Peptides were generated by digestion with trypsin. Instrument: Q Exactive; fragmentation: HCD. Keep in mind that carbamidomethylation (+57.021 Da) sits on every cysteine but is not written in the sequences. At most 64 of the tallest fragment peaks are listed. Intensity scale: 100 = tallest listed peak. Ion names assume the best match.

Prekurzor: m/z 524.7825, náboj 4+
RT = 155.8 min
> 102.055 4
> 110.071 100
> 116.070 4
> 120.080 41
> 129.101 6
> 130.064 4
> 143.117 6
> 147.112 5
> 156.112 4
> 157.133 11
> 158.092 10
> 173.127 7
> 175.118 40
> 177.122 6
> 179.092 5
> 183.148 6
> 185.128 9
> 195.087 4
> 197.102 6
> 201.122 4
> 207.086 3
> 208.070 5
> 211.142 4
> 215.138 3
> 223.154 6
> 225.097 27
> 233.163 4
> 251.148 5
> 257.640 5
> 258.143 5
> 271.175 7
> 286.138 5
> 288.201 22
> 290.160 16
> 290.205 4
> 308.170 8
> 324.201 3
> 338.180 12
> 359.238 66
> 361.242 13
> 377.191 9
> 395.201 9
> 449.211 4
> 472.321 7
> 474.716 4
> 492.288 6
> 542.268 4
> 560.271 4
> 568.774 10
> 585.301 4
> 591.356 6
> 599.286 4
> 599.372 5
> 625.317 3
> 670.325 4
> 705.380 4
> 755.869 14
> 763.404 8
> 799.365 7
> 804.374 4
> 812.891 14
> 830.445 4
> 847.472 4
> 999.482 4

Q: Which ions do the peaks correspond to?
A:
  110.071 Imm-H
  359.238 y3
  120.080 Imm-F
  175.118 y1
  225.097 internal-HS
  288.201 y2
  290.160 b3-H2O
  755.869 b13++
  812.891 b14++
  338.180 internal-IHS
  157.133 internal-LA-CO
  158.092 y1-NH3
  568.774 b10++
  185.128 internal-LA
  395.201 b4
  377.191 b4-H2O
  308.170 b3
  173.127 internal-IS-CO
  271.175 y2-NH3
  472.321 y4
  799.365 b7
  197.102 internal-HS-CO
  143.117 a2
  223.154 internal-IH-CO
  251.148 internal-IH
  201.122 internal-IS
  705.380 y12-NH3++
  804.374 b14-NH3++
  102.055 Imm-E
  542.268 b5
  670.325 b6
  999.482 b9
  847.472 y7
  830.445 y7-NH3
  207.086 internal-HS-H2O
  625.317 b11++

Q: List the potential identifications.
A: GIHSFQEISHIFNNLALR
Estimated probability: 0.99
Other possibilities: none found

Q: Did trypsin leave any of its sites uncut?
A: Missed sites: 0.

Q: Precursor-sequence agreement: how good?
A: A theoretical m/z of 524.7814 puts the error at +2.2 ppm.

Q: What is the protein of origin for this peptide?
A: BMA-RSU-1 (Bma-rsu-1, A0A1I9G0Z3), residues 28 to 45.